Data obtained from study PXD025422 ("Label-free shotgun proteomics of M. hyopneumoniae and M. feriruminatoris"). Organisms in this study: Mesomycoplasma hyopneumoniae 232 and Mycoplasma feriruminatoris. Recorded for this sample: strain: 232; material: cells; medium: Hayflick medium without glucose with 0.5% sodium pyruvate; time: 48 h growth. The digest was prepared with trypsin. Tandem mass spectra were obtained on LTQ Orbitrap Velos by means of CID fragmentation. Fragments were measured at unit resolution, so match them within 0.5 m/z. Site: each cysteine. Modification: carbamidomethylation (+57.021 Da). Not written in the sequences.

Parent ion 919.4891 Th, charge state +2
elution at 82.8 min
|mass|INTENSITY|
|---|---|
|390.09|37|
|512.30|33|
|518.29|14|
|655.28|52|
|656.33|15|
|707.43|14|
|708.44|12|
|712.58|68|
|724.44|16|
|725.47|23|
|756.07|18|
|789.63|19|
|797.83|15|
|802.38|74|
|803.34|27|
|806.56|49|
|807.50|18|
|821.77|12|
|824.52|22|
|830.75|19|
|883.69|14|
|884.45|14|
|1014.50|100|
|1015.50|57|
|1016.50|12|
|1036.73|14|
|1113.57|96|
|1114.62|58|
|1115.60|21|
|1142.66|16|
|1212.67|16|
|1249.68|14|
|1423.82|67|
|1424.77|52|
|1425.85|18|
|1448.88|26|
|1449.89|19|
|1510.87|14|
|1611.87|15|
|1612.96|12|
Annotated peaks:
390.09,y3 +PNC
518.29,y4 +Q
655.28,y5 +H
802.38,y6 +F
1014.50,y8 +IV
1113.57,y9 +V
1212.67,y10 +V
1423.82,y12 +PN
712.58,y12(2+)
1510.87,y13 +S
756.07,y13(2+)
1611.87,y14 +T
806.56,y14(2+)
512.30,b5
725.47,b7 +NV
824.52,b8 +V
1036.73,b10 +IV
1448.88,b13 +FHQ
830.75,b15(2+) +PN
884.45,y7-NH3
707.43,b7-H2O
656.33,y5 13C
803.34,y6 13C
1015.50,y8 13C
1114.62,y9 13C
1424.77,y12 13C
1449.89,b13 13C
1612.96,y14 13C
Top candidate: ILTSPNVVIVFHQPNC
ID confidence: 99%
Alternatives: n/a
Modified residues: only the fixed ones
Cleavages seen: 12 of 15
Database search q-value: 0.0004
Species: Mesomycoplasma hyopneumoniae
Precursor neutral mass: 1836.964 Da
Residues the ladder does not order: I9-V10, P14-N15